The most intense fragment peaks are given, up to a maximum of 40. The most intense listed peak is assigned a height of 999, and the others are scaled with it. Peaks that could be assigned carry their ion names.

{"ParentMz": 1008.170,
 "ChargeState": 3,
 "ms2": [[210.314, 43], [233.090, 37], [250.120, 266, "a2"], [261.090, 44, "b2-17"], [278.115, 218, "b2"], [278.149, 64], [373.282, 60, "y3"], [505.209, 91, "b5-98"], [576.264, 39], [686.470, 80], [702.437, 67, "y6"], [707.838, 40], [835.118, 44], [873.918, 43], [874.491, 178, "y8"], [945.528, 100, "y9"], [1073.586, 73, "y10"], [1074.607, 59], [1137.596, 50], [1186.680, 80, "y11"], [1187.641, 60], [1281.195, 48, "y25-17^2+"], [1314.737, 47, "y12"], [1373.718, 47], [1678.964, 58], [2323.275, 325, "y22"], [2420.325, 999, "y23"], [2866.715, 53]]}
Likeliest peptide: NYS(+79.97)GTPPPALHEGPPLQLQAGDTVELLK
How sure: low
Alternatives: NYSGT(+79.97)PPPALHEGPPLQLQAGDTVELLK, very low
Measured neutral mass: 3021.488 Da

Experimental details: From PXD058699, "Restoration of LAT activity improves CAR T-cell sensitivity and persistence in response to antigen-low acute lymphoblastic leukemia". Organism of origin: Homo sapiens. The digestion used trypsin. Mass spectrometer used: Q Exactive HF-X. Charge deconvolution was applied to those fragments whose charge was readable.